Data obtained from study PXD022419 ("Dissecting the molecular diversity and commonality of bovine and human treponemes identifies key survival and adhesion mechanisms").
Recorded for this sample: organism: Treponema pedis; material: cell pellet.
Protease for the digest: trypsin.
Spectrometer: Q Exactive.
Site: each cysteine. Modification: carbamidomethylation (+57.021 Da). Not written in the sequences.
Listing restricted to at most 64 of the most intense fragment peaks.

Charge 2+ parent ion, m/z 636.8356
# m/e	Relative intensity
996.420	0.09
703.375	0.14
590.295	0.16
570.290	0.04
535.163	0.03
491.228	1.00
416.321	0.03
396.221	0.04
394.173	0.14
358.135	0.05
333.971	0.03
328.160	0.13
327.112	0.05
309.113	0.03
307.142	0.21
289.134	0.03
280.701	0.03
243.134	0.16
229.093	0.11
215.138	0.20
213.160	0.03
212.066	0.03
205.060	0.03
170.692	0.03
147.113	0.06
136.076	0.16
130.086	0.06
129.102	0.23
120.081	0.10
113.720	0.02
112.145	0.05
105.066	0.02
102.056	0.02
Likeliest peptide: IENNVIVPSCK, very high, 99%
PTMs: only the fixed ones
Elemental formula: C54H93N15O18S
Matched intensity: 78%
Backbone bonds with an ion: 7 of 10
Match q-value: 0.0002
Precursor neutral mass: 1271.657 Da
Fragment annotation:
ion	m/z
y1	147.11
y2	307.14
y3	394.17
y4	491.23
y5	590.30
y6	703.38
b2	243.13
b5	570.29
y1-H2O	129.10
y1-NH3	130.09
y2-H2O	289.13
a2	215.14
int. VI	213.16
int. NN	229.09
int. NNV	328.16
int. ENN	358.14
imm. E	102.06